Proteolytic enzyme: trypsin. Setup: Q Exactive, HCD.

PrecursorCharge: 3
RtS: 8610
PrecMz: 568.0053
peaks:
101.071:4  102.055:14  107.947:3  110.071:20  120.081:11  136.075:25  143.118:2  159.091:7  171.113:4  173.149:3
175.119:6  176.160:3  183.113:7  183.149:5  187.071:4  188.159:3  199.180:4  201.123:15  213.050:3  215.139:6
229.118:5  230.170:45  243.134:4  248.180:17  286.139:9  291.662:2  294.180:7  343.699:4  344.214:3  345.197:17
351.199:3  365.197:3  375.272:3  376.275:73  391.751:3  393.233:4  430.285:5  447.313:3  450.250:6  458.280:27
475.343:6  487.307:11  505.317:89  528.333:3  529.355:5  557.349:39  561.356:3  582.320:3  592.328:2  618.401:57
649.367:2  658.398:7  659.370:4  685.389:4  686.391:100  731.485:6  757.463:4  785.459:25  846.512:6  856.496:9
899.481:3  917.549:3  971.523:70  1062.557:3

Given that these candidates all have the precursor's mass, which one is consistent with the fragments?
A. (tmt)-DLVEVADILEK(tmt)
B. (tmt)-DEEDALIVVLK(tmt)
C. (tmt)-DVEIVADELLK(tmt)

Best fit: A
How many b and y ions does each candidate match? 13 for A, 2 for B and 9 for C.

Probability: 0.99
Marked peaks:
* 102.06 = immonium E
* 143.12 = int VA-CO
* 171.11 = int VA
* 187.07 = int AD
* 201.12 = int VE-CO
* 215.14 = int LE-CO
* 229.12 = int VE
* 230.17 = cleaved tag
* 243.13 = int LE
* 286.14 = int VAD
* 345.20 = b1
* 376.28 = y1
* 430.29 = a2
* 458.28 = b2
* 487.31 = y2-H2O
* 505.32 = y2
* 529.36 = a3
* 557.35 = b3
* 618.40 = y3
* 658.40 = a4
* 686.39 = b4
* 731.49 = y4
* 757.46 = a5
* 785.46 = b5
* 846.51 = y5
* 856.50 = b6
* 917.55 = y6
* 971.52 = b7